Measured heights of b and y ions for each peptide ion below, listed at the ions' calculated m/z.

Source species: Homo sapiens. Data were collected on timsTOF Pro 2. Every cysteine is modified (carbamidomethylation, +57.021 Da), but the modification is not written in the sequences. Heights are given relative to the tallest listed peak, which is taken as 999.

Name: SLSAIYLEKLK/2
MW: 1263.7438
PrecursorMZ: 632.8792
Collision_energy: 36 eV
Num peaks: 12
260.197 526 y2
288.155 508 b3
359.193 473 b4
388.292 614 y3
472.277 456 b5
517.334 430 y4
630.419 412 y5
635.340 105 b6
793.482 999 y6
906.566 333 y7
977.603 210 y8
1064.635 543 y9

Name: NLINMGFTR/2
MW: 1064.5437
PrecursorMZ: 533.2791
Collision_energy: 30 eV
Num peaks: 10
228.134 441 b2
276.167 175 y2
341.218 218 b3
423.235 388 y3
480.257 239 y4
611.297 282 y5
643.323 122 b6
725.340 999 y6
838.424 292 y7
951.508 128 y8

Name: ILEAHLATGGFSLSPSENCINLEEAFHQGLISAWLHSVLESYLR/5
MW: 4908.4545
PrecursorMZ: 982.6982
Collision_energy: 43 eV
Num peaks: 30
288.203 79 y2
451.266 66 y3
538.298 417 y4
552.296 278 y9++
564.314 66 b5
599.317 331 b12++
667.341 79 y5
677.398 152 b6
699.375 999 b14++
748.435 185 b7
780.425 304 y6
791.417 298 b16++
849.483 159 b8
879.493 271 y7
906.504 66 b9
922.507 337 y16++
963.526 146 b10
966.525 146 y8
986.536 423 y17++
1103.584 370 y9
1110.594 139 b11
1164.118 271 y20++
1197.626 146 b12
1216.668 179 y10
1227.602 185 b23++
1228.640 132 y21++
1310.710 86 b13
1397.742 93 b14
1463.266 232 y25++
1600.303 179 y27++

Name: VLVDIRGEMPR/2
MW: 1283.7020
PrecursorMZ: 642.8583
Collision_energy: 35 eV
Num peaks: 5
403.212 629 y3
532.255 999 y4
589.276 407 y5
696.440 426 b6
882.504 185 b8

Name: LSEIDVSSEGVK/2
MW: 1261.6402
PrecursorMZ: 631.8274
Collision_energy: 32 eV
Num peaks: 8
330.166 592 b3
519.277 973 y5
606.309 999 y6
705.378 592 y7
820.405 329 y8
933.489 697 y9
1062.531 171 y10
1149.563 158 y11

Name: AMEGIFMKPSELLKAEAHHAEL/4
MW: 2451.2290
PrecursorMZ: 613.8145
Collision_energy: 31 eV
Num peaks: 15
469.241 184 y4
503.259 922 y9++
606.299 738 y5
611.286 169 b11++
616.343 154 y11++
677.337 154 y6
724.381 154 y13++
772.907 154 y14++
806.379 999 y7
836.954 169 y15++
877.416 522 y8
902.475 323 y16++
1005.490 768 b9
1005.511 722 y9
1544.807 400 y14